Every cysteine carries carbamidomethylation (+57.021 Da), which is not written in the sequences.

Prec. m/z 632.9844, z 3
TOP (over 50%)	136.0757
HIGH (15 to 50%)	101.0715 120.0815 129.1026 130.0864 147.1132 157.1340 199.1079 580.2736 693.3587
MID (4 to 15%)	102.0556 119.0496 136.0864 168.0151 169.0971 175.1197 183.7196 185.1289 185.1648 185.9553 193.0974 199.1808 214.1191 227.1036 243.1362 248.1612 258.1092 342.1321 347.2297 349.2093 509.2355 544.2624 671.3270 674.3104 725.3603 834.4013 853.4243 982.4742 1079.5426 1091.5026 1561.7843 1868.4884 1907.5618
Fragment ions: 136.0757 Y immonium; 129.1026 y1-H2O; 157.1340 int. IA-CO; 693.3587 y6; 147.1132 y1; 101.0715 Q immonium; 580.2736 y5; 130.0864 y1-NH3; 102.0556 E immonium; 227.1036 b2-NH3; 185.1289 int. IA; 509.2355 y4; 248.1612 y2; 1091.5026 b10; 349.2093 y3; 834.4013 b8; 243.1362 int. EL; 258.1092 int. QE
Candidate: DKLDAAGYQELIACTTK, almost certain, 99%
PTMs: only the fixed ones
Theoretical neutral mass: 1895.9299 Da
Intensity explained: 62%
Protein match: Selenide, water dikinase (selD, Q0K4H9)
Order not fixed by the main ion series: D1-Y8, Q9-E10

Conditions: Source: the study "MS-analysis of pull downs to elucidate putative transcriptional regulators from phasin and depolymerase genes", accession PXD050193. The sample derives from Cupriavidus necator H16. Sample details: strain: Re2058/pCB113 (derived from H16); material: promoter pull-down eluate from crude protein extract; medium: mineral salts medium with canola oil and urea; treatment: promoter DNA pull-down. Enzyme used for proteolysis: trypsin. The peptides were measured on Q Exactive HF. Fragment peaks have been charge-reduced to 1+ wherever their charge could be determined.